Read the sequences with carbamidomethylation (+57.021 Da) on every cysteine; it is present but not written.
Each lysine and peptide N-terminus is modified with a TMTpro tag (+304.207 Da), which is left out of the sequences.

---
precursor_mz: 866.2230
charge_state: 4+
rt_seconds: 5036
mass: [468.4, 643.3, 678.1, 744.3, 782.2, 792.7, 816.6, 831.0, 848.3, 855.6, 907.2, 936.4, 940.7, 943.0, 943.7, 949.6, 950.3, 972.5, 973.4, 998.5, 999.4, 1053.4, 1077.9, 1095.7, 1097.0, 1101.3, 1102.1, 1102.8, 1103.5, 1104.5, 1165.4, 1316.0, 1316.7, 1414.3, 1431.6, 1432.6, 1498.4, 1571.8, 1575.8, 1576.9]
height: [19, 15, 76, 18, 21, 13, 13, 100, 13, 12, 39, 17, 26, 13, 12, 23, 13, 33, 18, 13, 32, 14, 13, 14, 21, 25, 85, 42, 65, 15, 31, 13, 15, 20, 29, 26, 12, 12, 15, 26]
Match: YPAPVTSLKPRPDGTWDVETPQGSVR 90%
Formula: C143[13C]14H247N37[15N]4O46 | Theoretical neutral mass: 3460.8600 Da | Precursor error: +0.8 ppm | From protein: Dimethylglycine dehydrogenase, mitochondrial (Dmgdh, Q9DBT9) | Organism: Mus musculus | Order not shown by the fragments: P2-A3, P4-V5, T6-L8, K9-D13, G14-W16, V18-E19, P21-R26
Fragment assignments: 468.4 is b1 | 643.3 is y6 | 678.1 is b13^3 | 744.3 is y7 | 792.7 is b16^3 | 831.0 is b17^3 | 907.2 is b19^3 | 940.7 is b20^3 or y17-NH3^2 | 943.0 is y23^3 | 972.5 is y9 | 973.4 is y9 13C | 1165.4 is y18^2 | 1316.0 is y21^2 | 1431.6 is y13 | 1432.6 is y13 13C

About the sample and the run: Organism: Mus musculus. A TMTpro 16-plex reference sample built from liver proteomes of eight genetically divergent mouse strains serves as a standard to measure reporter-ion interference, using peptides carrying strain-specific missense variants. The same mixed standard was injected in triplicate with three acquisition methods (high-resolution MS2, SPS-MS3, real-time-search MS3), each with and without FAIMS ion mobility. The sample: material: liver; mixed channels: liver from 8 mouse strains (129S1/SvImJ, A/J, C57BL/6J, CAST/EiJ, NOD/ShiLtJ, NZO/HlLtJ, PWK/PhJ, WSB/EiJ). The digestion used trypsin. The mass spectrometer used was Orbitrap Eclipse, with CID as the fragmentation method. Fragments were measured at unit resolution, so match them within 0.5 m/z.